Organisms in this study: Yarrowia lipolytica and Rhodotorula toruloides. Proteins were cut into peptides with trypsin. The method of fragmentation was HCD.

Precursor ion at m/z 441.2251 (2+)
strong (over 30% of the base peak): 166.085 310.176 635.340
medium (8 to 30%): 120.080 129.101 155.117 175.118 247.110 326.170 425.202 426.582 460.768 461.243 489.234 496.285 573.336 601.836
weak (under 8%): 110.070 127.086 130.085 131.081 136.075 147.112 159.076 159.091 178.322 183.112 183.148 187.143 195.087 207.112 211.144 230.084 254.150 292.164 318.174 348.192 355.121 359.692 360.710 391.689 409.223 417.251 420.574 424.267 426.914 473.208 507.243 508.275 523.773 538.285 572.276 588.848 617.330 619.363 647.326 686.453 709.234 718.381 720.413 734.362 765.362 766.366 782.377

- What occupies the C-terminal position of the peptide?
  Lysine, i.e. K.

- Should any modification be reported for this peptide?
  Yes, as follows: oxidation on M2.

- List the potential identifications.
  VM[+15.9949]PLDYK
How sure: very strong, 99%
Not ruled out: none found

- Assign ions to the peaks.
  y(5) (635.340); y(2) (310.176); b(2) (247.110); internal PLD (326.170); y(3) (425.202); y(1)-H2O (129.101); internal PLDY (489.234); y(1) (147.112); Y immonium (136.075); y(6) (782.377); precursor-CH4SO++ (409.223); y(4) (538.285); b(5)-CH4SO (508.275); y(6)++ (391.689); y(5)-H2O (617.330); b(2)-CH4SO (183.112); y(1)-NH3 (130.085); y(6)-CH4SO (718.381); y(2)-H2O (292.164); b(5) (572.276); y(5)++ (318.174); internal M[+15.9949]PLD (473.208); y(6)-CH4SO++ (359.692)

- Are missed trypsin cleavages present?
  Count: 0.